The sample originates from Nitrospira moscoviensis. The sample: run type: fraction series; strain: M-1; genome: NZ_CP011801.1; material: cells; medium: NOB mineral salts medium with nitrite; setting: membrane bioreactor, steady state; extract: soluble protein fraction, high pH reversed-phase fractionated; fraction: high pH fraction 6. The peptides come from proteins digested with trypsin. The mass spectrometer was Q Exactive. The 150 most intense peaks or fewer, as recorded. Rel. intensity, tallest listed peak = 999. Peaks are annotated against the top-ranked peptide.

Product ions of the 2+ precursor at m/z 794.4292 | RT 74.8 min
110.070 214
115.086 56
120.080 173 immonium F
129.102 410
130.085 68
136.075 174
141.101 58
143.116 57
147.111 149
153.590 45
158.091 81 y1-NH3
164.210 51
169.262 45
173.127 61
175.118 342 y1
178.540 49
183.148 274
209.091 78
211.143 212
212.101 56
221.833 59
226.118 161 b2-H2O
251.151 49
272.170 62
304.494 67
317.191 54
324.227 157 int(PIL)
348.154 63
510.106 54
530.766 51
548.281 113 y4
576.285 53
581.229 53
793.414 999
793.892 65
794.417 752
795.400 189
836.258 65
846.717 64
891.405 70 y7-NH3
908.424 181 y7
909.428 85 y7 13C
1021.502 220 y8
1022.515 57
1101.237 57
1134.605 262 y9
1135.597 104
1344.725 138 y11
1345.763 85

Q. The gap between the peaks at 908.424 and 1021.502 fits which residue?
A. Peak-to-peak difference 113.078; matches leucine or isoleucine (L/I), residue mass 113.084.

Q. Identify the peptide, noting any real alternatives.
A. DKPILLQMTPFER (prob. 95%)